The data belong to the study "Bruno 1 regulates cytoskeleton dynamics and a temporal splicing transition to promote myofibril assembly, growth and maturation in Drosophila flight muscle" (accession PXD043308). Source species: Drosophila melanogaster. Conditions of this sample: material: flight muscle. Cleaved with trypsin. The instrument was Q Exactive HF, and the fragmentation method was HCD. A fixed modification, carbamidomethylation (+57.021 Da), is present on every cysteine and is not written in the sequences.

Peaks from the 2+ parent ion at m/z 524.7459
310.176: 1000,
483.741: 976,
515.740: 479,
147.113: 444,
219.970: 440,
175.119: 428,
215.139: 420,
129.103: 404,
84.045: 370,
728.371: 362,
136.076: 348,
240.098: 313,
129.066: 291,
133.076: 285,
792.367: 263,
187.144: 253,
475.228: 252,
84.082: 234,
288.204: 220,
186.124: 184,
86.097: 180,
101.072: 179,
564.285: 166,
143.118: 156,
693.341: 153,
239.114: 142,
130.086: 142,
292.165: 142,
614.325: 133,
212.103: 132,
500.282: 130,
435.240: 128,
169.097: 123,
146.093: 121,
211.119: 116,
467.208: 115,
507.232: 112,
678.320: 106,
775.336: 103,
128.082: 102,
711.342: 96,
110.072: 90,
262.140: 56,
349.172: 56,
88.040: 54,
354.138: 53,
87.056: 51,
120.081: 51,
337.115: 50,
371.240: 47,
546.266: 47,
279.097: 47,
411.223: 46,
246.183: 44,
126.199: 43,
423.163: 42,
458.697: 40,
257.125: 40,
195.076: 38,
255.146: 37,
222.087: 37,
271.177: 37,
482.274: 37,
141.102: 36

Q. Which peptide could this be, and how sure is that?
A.
1) QQNNEM(+15.99)LR, probability 99%

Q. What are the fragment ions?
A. 84.045 (E-H2O immonium); 86.097 (L/I immonium); 87.056 (N immonium); 101.072 (a1+); 175.119 (y1+); 239.114 (b2-H2O+); 240.098 (b2-NH3+); 257.125 (b2+); 271.177 (y2-NH3+); 288.204 (y2+); 354.138 (b3-NH3+); 371.240 (y3-CH4SO+); 435.240 (y3+); 500.282 (y4-CH4SO+); 515.740 (precursor-H2O++); 546.266 (y4-H2O+); 564.285 (y4+); 614.325 (y5-CH4SO+); 678.320 (y5+); 728.371 (y6-CH4SO+); 775.336 (y6-NH3+); 792.367 (y6+)

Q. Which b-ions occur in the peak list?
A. b2.

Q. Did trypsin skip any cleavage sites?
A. No missed cleavages.

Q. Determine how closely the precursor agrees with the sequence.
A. theoretical_mz=524.7456; error=+0.5 ppm.

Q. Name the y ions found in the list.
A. y1, y2, y3, y4, y5 and y6.